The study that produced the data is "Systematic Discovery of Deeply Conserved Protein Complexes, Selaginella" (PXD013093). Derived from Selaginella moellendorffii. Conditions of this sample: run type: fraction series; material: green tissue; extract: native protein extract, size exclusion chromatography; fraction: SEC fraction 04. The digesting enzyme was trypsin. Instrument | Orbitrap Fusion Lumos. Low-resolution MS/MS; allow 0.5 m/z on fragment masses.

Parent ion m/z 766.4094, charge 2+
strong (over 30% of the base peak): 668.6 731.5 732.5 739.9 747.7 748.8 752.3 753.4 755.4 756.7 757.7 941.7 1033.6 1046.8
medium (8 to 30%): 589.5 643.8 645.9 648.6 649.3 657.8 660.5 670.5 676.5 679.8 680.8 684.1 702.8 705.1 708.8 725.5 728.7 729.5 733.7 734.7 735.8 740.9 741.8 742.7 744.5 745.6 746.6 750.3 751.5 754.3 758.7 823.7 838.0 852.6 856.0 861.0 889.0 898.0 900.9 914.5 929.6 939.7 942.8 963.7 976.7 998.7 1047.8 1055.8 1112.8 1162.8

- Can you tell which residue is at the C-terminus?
  The residue is lysine (K).

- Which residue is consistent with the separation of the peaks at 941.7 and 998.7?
  It works out to 57.0, which fits glycine (G) (residue mass 57.0).

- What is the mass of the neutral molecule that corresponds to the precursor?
  With 1.00728 as the proton mass, (m/z − 1.00728) × 2 = 1530.804 Da.

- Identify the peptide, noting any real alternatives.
  FASNGGGPIAASLELK
Match probability: 99%
Runners-up: -

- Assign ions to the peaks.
  589.5,y5
660.5,y6
731.5,y7
757.7,precursor-H2O²⁺
941.7,y9
942.8,y9+i
998.7,y10
1055.8,y11
1112.8,y12

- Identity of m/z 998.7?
  The annotation at m/z 998.7 is y10, which stands for the last 10 residues (GPIAASLELK), charge 1+.